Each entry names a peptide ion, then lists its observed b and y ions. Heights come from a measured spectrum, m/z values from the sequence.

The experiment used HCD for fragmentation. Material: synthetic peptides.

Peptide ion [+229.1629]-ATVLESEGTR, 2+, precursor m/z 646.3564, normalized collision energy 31
{175.119, 46%} y1+;
{301.207, 57%} b1+;
{333.188, 100%} y3+;
{402.255, 29%} b2+;
{462.231, 3%} y4+;
{501.323, 34%} b3+;
{549.263, 90%} y5+;
{614.407, 26%} b4+;
{678.305, 19%} y6+;
{743.450, 98%} b5+;
{791.389, 24%} y7+;
{830.482, 27%} b6+;
{890.458, 22%} y8+;
{959.525, 71%} b7+;
{991.505, 58%} y9+;
{1016.546, 21%} b8+;
{1117.594, 21%} b9+

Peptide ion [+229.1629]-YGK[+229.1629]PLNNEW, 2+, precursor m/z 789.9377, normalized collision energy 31
{205.097, 3%} y1+;
{393.234, 12%} b1+;
{450.255, 4%} b2+;
{452.786, 2%} b4++;
{509.328, 17%} b5++;
{566.350, 27%} b6++;
{623.371, 44%} b7++;
{687.893, 100%} b8++;
{772.362, 23%} y6+;
{807.513, 33%} b3+;
{1017.650, 6%} b5+;
{1129.620, 3%} y7+;
{1131.693, 7%} b6+;
{1186.642, 16%} y8+;
{1245.736, 3%} b7+

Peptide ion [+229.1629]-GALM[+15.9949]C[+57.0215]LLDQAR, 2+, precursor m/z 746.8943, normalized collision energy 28
{175.119, 2%} y1+;
{358.229, 1%} b2+;
{374.215, 9%} y3+;
{471.313, 1%} b3+;
{715.410, 100%} y6+;
{1119.574, 1%} b8+

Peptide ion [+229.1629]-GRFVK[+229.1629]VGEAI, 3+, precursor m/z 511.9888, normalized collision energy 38
{132.102, 29%} y1+;
{203.139, 20%} y2+;
{222.150, 16%} b2++;
{287.192, 1%} b1+;
{295.684, 2%} b3++;
{345.218, 2%} b4++;
{389.203, 1%} y4+;
{443.293, 2%} b2+;
{488.271, 1%} y5+;
{523.847, 7%} b5++;
{546.337, 1%} y8++;
{590.361, 2%} b3+;
{601.892, 5%} b7++;
{666.414, 34%} b8++;
{689.430, 100%} b4+;
{701.932, 8%} b9++;
{845.529, 4%} y6+;
{944.598, 2%} y7+;
{1091.666, 2%} y8+

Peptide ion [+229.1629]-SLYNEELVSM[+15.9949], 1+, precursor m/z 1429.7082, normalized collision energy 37
{166.053, 1%} y1+;
{253.085, 3%} y2+;
{317.202, 32%} b1+;
{430.286, 39%} b2+;
{593.350, 32%} b3+;
{707.393, 37%} b4+;
{836.435, 54%} b5+;
{965.478, 100%} b6+;
{1078.562, 37%} b7+;
{1177.630, 9%} b8+;
{1264.662, 1%} b9+

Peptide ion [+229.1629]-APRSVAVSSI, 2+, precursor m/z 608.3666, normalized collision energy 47
{132.102, 59%} y1+;
{219.134, 60%} y2+;
{301.207, 100%} b1+;
{370.734, 24%} b5++;
{398.260, 8%} b2+;
{406.253, 52%} b6++;
{455.787, 15%} b7++;
{499.303, 13%} b8++;
{542.819, 7%} b9++;
{554.361, 9%} b3+;
{641.393, 4%} b4+;
{662.372, 3%} y7+;
{740.462, 11%} b5+;
{811.499, 22%} b6+;
{818.473, 1%} y8+;
{910.567, 4%} b7+;
{915.526, 14%} y9+;
{997.599, 2%} b8+

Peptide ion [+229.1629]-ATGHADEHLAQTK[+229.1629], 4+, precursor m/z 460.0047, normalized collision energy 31
{239.165, 3%} y2++;
{298.671, 20%} b4++;
{301.207, 2%} b1+;
{334.190, 3%} b5++;
{350.172, 29%} b8+++;
{376.276, 32%} y1+;
{387.867, 11%} b9+++;
{391.703, 17%} b6++;
{402.255, 5%} b2+;
{411.546, 12%} b10+++;
{454.232, 3%} b11+++;
{456.225, 39%} b7++;
{459.276, 37%} b3+;
{463.785, 3%} y6++;
{477.323, 61%} y2+;
{524.754, 100%} b8++;
{581.296, 15%} b9++;
{596.335, 4%} b4+;
{605.382, 43%} y3+;
{616.815, 14%} b10++;
{621.338, 8%} y9++;
{667.372, 3%} b5+;
{676.419, 32%} y4+;
{680.844, 3%} b11++;
{782.399, 12%} b6+;
{789.503, 4%} y5+;
{911.442, 29%} b7+

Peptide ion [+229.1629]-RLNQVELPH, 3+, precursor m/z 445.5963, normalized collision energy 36
{156.077, 18%} y1+;
{193.639, 1%} b1++;
{253.130, 12%} y2+;
{307.203, 3%} b3++;
{371.232, 17%} b4++;
{386.271, 1%} b1+;
{420.766, 19%} b5++;
{485.288, 100%} b6++;
{541.830, 14%} b7++;
{613.398, 2%} b3+;
{741.457, 4%} b4+;
{840.525, 2%} b5+;
{969.568, 11%} b6+

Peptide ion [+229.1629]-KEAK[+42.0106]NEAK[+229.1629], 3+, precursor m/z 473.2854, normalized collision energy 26
{279.676, 9%} b3++;
{345.703, 7%} y4++;
{364.729, 46%} b4++;
{376.276, 77%} y1+;
{421.750, 12%} b5++;
{447.313, 100%} y2+;
{486.272, 31%} b6++;
{487.308, 22%} b2+;
{521.790, 7%} b7++;
{558.345, 70%} b3+;
{576.355, 44%} y3+;
{690.398, 38%} y4+;
{728.450, 21%} b4+

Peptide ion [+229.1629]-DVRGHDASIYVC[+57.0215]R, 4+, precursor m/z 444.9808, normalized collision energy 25
{175.119, 13%} y1+;
{217.613, 3%} y3++;
{299.144, 12%} y4++;
{303.830, 9%} b6+++;
{327.509, 10%} b7+++;
{335.150, 23%} y2+;
{345.197, 26%} b1+;
{355.686, 2%} y5++;
{356.519, 8%} b8+++;
{397.727, 7%} b5++;
{434.218, 51%} y3+;
{444.266, 74%} b2+;
{455.241, 23%} b6++;
{478.242, 2%} y12+++;
{490.759, 19%} b7++;
{534.275, 100%} b8++;
{590.817, 52%} b9++;
{597.281, 81%} y4+;
{672.349, 12%} b10++;
{710.365, 10%} y5+;
{797.397, 8%} y6+